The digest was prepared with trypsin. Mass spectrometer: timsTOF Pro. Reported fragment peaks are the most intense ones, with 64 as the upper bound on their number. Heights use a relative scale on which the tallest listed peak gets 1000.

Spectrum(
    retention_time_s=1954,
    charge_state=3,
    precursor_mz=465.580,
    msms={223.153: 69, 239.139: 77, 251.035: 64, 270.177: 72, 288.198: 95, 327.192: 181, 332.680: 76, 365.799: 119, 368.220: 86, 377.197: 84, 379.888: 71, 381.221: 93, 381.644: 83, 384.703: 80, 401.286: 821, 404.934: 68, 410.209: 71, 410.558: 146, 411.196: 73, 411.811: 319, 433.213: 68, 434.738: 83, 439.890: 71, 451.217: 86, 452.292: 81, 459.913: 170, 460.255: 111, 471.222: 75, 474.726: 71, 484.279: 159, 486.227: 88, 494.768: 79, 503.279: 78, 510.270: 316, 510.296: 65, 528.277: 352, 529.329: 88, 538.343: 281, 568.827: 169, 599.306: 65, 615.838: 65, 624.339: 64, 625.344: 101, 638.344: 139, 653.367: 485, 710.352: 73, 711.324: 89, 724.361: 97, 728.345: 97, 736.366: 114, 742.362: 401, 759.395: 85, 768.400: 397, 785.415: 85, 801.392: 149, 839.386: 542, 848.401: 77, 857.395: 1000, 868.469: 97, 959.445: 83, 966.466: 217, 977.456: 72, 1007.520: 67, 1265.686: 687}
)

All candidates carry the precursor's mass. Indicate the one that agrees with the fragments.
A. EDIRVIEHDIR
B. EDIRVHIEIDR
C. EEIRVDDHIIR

C, that is, EEIRVDDHIIR. b and y ions with a match: 2 for A, 1 for B and 12 for C.

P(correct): 99%
What each peak is: 288.20 [y2], 327.19 [y5²⁺], 384.70 [y6²⁺], 401.29 [y3], 459.91 [parent-NH3³⁺], 486.23 [internal RVDD], 503.28 [y8-H2O²⁺], 510.27 [b4-H2O], 528.28 [b4], 538.34 [y4], 568.83 [y9²⁺], 624.34 [y10-H2O²⁺], 653.37 [y5], 724.36 [b6-H2O], 742.36 [b6], 768.40 [y6], 839.39 [b7-H2O], 857.40 [b7], 1265.69 [y10]